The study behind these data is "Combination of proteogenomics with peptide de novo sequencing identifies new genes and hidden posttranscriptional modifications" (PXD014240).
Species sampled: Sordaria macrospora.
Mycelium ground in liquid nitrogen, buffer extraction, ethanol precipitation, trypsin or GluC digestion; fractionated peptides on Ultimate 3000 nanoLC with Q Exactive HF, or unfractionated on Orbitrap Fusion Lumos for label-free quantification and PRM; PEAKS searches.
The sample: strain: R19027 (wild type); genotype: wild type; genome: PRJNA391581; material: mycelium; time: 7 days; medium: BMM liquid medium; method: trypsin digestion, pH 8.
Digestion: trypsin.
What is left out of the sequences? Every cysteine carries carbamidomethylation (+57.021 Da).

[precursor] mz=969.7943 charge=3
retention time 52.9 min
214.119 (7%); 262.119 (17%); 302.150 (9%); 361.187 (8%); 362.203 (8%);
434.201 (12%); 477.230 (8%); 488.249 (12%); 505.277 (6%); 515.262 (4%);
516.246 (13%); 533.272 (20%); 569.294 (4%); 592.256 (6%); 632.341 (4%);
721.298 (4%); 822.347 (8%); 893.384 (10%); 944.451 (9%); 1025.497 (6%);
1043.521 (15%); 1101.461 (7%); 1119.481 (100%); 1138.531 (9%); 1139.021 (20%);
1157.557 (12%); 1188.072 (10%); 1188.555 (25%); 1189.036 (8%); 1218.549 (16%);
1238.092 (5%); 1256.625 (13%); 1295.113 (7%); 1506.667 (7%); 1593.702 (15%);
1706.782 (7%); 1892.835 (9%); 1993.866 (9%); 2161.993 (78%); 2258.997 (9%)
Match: ATFNVVNPATGEISCKVPEATEDDTNK [99%]
Chemical formula: C122H195N33O47S | Theoretical neutral mass: 2906.3604 Da | Mass error: +0.2 ppm | Intensity explained: 76% | Bond coverage: 16 of 26 | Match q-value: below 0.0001 | From protein: aldehyde dehydrogenase (NAD(+)) (SMACR_03900, A0A8S8ZNS5) | Protein positions: 29-55 | Organism: Sordaria macrospora | Precursor neutral mass: 2906.361 Da | Stretches of unproven order: A1-N4, P8-T10, G11-E12, C15-K16, P18-E19, T25-K27
Annotation:
m/z 214.119: int. NV
m/z 262.119: int. FN
m/z 302.150: b3-H2O
m/z 361.187: int. FNV
m/z 362.203: y3
m/z 434.201: b4
m/z 477.230: y4
m/z 505.277: a5
m/z 515.262: b5-H2O
m/z 516.246: b5-NH3
m/z 533.272: b5
m/z 569.294: int. PATGEI
m/z 592.256: y5
m/z 632.341: b6
m/z 721.298: y6
m/z 822.347: y7
m/z 893.384: y8
m/z 1043.521: b20^2+
m/z 1101.461: y10-H2O
m/z 1119.481: y10
m/z 1138.531: y21^2+
m/z 1218.549: y11
m/z 1506.667: y13
m/z 1593.702: y14
m/z 1706.782: y15
m/z 1892.835: y17
m/z 2161.993: y20
m/z 2258.997: y21-NH3